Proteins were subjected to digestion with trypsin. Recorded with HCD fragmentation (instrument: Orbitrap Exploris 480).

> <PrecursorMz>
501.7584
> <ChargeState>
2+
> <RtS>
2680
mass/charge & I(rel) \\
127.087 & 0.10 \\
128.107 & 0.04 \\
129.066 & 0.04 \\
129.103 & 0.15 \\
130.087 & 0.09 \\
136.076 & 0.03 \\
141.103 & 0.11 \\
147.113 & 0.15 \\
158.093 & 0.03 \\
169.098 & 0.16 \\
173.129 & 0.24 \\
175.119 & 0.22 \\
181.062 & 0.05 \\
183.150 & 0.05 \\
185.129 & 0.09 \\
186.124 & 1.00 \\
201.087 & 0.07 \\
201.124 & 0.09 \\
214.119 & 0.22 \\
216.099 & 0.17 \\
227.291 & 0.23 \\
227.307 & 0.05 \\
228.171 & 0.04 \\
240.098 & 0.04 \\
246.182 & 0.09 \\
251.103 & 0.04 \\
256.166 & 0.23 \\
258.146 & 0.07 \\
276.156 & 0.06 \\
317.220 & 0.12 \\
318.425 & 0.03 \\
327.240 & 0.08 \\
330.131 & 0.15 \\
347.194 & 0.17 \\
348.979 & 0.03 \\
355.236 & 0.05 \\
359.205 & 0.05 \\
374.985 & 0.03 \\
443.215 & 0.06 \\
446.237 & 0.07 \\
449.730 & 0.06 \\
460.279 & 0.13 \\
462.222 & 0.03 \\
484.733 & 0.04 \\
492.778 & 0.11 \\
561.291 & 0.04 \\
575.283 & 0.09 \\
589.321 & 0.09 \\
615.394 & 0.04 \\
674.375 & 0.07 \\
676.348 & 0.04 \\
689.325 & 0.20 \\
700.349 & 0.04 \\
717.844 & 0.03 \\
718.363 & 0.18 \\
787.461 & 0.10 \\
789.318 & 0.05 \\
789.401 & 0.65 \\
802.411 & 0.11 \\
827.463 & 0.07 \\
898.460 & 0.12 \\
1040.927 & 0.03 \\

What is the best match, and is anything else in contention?
1. NVAEEIAEK, confident, 99%

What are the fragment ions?
* 129.103 = y1-H2O
* 130.087 = y1-NH3
* 147.113 = y1
* 186.124 = a2
* 214.119 = b2
* 258.146 = y2-H2O
* 276.156 = y2
* 330.131 = internal-AEE
* 347.194 = y3
* 443.215 = internal-AEEI
* 460.279 = y4
* 589.321 = y5
* 700.349 = y6-H2O
* 718.363 = y6
* 789.401 = y7

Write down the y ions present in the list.
y1, y2, y3, y4, y5, y6 and y7.

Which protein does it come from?
AT4g30600/F17I23_60 (At4g30600, Q9M0A0), residues 363 to 371; it is shared, with other genes numbering 1.

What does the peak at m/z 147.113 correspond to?
Peak m/z 147.113 -> y1: the last residue (K), charge 1+.

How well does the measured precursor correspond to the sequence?
That is an error of -0.7 ppm, since the calculated m/z is 501.7587.